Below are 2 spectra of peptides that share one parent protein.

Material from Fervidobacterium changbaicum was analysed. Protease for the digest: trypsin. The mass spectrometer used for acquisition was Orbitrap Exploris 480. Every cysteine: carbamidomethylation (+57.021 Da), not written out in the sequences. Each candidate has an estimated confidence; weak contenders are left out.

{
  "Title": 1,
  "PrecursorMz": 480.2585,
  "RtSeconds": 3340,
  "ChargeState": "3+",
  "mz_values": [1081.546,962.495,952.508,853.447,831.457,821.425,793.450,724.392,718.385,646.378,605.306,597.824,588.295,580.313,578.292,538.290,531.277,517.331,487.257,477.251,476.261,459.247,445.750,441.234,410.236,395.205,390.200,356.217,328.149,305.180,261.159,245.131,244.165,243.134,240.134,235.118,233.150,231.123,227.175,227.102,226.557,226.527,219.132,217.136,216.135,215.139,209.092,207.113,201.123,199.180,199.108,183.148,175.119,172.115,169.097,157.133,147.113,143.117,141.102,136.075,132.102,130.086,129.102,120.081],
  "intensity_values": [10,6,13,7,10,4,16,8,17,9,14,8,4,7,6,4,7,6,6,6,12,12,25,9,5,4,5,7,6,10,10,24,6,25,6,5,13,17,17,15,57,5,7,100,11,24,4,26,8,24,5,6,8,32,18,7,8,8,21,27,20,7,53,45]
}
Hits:
1) MLLEVEKHPETL | 0.99
Peak labels:
- y1, 132.102
- y2, 233.150
- y4, 459.247
- y6, 724.392
- y7, 853.447
- y8, 952.508
- y9, 1081.546
- y10++, 597.824
- b2, 245.131
- b4, 487.257
- y2-H2O, 215.139
- y4-H2O, 441.234
- y5-H2O, 578.292
- b8-H2O, 962.495
- a2, 217.136
- internal PET, 328.149
- internal LLE, 356.217
- internal EKH, 395.205

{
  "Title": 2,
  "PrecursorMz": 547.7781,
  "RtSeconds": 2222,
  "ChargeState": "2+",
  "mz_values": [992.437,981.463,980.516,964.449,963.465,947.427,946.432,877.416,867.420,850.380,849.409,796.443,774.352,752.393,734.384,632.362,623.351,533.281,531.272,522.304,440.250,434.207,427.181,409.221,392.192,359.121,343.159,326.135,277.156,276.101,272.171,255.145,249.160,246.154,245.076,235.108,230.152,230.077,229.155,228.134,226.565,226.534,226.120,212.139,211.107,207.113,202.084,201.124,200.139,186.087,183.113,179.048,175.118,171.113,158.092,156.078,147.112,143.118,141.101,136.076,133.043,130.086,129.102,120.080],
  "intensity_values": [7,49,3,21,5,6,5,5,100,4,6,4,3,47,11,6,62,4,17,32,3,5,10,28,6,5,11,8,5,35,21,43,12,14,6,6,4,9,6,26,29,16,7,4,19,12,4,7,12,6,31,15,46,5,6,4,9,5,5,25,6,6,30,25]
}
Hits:
1) LNDETLYAR | 0.99
Peak labels:
- y1, 175.118
- y2, 246.154
- y3, 409.221
- y4, 522.304
- y5, 623.351
- y6, 752.393
- y7, 867.420
- y8, 981.463
- b2, 228.134
- b3, 343.159
- b7, 849.409
- y1-NH3, 158.092
- y3-NH3, 392.192
- y6-H2O, 734.384
- y8-H2O, 963.465
- y8-NH3, 964.449
- b2-NH3, 211.107
- b3-NH3, 326.135
- a2, 200.139
- internal ND-CO, 202.084
- internal YA-CO, 207.113
- internal ND, 230.077
- internal YA, 235.108
- internal DE, 245.076
- internal LY-CO, 249.160
- internal LY, 277.156
- internal NDE, 359.121
- imm(Y), 136.076

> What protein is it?
DNA-directed RNA polymerase subunit beta (rpoB, A0ABX5QTE0).

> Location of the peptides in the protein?
LNDETLYAR (181-189), MLLEVEKHPETL (392-403).

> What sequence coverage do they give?
Covered: 21 of 1182 residues = 2%.